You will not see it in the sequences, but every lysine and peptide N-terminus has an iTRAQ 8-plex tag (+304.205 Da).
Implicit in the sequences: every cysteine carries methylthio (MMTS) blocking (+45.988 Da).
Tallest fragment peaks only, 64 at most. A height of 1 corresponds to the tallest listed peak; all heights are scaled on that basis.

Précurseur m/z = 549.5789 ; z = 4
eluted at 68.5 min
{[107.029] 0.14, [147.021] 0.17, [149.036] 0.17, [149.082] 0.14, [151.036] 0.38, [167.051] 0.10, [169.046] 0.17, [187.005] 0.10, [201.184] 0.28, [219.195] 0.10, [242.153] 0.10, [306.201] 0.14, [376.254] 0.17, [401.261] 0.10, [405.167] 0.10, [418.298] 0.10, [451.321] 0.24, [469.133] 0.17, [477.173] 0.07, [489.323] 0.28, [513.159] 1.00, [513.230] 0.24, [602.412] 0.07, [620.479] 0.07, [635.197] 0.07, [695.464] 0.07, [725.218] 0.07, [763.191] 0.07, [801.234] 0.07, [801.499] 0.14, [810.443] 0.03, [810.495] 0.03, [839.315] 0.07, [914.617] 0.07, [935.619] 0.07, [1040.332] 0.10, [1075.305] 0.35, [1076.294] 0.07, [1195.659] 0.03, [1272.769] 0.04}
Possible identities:
* ALLQAILQTEDMLK | 90%
Intensity explained: 10%
Precursor neutral mass: 2194.286 Da
Residues whose order the peaks leave open: Q4-A5, I6-L13
Peak assignments: b1 376.254, y1 451.321, b3 602.412, b5 801.499

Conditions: The sample analysed here came from Homo sapiens. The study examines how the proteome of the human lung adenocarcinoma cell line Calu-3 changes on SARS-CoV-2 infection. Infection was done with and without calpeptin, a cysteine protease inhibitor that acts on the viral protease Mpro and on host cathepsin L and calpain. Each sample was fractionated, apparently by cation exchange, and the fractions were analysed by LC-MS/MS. Recorded for this sample: strain: Calu-3; material: cells. Digestion: trypsin. The mass spectrometer used for acquisition was TripleTOF 5600.